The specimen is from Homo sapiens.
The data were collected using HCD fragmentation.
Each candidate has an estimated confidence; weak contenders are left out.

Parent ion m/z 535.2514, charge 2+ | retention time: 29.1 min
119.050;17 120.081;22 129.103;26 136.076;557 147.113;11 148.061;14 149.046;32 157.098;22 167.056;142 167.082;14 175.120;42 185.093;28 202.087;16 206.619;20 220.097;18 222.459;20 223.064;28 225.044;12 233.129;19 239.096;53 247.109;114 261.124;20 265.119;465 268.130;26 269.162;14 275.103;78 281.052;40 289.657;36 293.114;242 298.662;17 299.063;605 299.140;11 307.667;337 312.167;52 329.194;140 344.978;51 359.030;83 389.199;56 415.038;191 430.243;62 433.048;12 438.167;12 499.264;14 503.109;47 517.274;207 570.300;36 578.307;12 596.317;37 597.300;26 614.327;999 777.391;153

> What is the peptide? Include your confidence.
1. EYYPSTPGR: confident, 99%

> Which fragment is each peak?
[(136.076, "immonium Y"), (157.098, "internal PS-CO"), (167.082, "internal PS-H2O"), (175.120, "y1"), (185.093, "internal PS"), (206.619, "y4-H2O²⁺"), (233.129, "internal YP-CO"), (261.124, "internal YP"), (265.119, "a2"), (275.103, "b2-H2O"), (293.114, "b2"), (298.662, "y6-H2O²⁺"), (307.667, "y6²⁺"), (312.167, "y3-NH3"), (329.194, "y3"), (389.199, "y7²⁺"), (430.243, "y4"), (438.167, "b3-H2O"), (499.264, "y5-H2O"), (517.274, "y5"), (596.317, "y6-H2O"), (597.300, "y6-NH3"), (614.327, "y6"), (777.391, "y7")]

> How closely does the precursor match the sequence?
The calculated value is m/z 535.2511, and the resulting error is +0.6 ppm.

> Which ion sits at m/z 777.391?
The peak at m/z 777.391 is the ion y7, which here means the last 7 residues (YPSTPGR), charge 1+.

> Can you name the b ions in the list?
b2.